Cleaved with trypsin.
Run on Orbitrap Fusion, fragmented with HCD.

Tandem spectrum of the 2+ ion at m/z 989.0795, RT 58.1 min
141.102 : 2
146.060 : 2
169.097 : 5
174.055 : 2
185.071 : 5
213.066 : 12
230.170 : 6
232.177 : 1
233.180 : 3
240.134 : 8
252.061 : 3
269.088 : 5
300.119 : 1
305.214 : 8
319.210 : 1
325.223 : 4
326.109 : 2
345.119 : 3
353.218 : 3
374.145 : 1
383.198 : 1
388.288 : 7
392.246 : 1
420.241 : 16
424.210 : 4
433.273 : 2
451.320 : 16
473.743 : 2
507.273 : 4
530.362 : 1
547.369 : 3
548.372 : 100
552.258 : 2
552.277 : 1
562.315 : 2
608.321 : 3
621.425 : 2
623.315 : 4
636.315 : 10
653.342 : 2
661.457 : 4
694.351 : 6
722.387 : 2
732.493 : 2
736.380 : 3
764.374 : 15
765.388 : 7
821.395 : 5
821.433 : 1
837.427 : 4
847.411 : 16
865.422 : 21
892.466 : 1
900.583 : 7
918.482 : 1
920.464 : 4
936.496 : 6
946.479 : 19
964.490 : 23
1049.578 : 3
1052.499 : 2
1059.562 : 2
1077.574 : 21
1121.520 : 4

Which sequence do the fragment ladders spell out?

Converting the precursor at m/z 989.0795 (2+) to neutral mass gives 1976.144 Da.

y ladder (C-terminus first), start = water + proton (19.018):
y1 451.320: +432.302 = K(+304.21)
y2 548.372: +97.052 = P
y3 661.457: +113.085 = L/I
y4 732.493: +71.036 = A
y6 900.583: +168.090 = a gap consistent with A + P
Last y ion to MH+: 1076.57 = unidentified residues

b series, read from the N-terminus, starting from a proton (1.007):
b1 420.241: +419.234 = D with the terminal +304.21
b2 507.273: +87.032 = S
b3 636.315: +129.042 = E
b4 764.374: +128.059 = Q
b5 865.422: +101.048 = T
b6 964.490: +99.068 = V
b7 1077.574: +113.084 = L/I

The steps fix [TMTpro]-DSEQTVL[gap 168.090]ALPK[TMTpro], where a mass stands for residues that they leave open. L is written for L/I.

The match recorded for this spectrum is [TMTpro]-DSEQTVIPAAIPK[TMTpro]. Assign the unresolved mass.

168.090 Da is PA, whose residues add up to 168.090.
Its calculated mass is 1976.144 Da, and the precursor gives 1976.144.

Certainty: almost certain, 99%
Fragment matches:
451.320  y1+
548.372  y2+
661.457  y3+
732.493  y4+
900.583  y6+
420.241  b1+
507.273  b2+
636.315  b3+
764.374  b4+
865.422  b5+
964.490  b6+
1077.574  b7+
530.362  y2-H2O+
847.411  b5-H2O+
946.479  b6-H2O+
1059.562  b7-H2O+
392.246  a1+
608.321  a3+
736.380  a4+
837.427  a5+
936.496  a6+
1049.578  a7+
141.102  int. PA-CO
169.097  int. PA
240.134  int. PAA
353.218  int. IPAA
305.214  whole tag